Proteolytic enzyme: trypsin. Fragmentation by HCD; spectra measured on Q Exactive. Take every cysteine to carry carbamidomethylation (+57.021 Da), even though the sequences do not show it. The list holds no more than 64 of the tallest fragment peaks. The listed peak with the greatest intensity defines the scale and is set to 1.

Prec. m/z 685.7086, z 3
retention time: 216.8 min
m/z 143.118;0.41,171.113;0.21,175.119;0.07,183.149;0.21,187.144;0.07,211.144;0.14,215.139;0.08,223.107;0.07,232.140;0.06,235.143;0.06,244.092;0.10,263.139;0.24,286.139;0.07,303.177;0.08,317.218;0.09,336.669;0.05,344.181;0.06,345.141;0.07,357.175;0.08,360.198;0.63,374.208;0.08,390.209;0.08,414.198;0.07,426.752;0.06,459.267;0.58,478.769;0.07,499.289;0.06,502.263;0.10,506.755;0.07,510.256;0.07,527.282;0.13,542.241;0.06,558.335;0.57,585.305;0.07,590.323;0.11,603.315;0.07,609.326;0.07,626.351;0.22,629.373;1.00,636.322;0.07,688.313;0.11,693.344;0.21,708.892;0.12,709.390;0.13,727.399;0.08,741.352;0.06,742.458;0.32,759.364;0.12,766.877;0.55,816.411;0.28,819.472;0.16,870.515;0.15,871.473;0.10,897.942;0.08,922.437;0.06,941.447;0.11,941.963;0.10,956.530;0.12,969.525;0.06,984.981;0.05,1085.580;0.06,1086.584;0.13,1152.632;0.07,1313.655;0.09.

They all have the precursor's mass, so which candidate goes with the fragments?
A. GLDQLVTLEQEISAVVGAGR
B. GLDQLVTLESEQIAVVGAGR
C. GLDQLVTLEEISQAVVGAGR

GLDQLVTLESEQIAVVGAGR, labeled B. Matched b and y ions by option: 15 for A, 18 for B and 15 for C.

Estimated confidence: 99%
Explained peaks:
143.12	a2
171.11	b2
175.12	y1
187.14	int(TL-CO)
215.14	int(TL)
232.14	y2
244.09	int(DQ)
286.14	b3
303.18	y3
344.18	int(TLE)
345.14	int(SEQ)
357.18	int(LDQ)
360.20	y4
414.20	b4
459.27	y5
499.29	a5
510.26	b5-NH3
527.28	b5
558.34	y6
609.33	b6-NH3
626.35	b6
629.37	y7
709.39	b7-H2O
727.40	b7
742.46	y8
870.52	y9
969.53	b9
1086.58	y11
1313.66	b12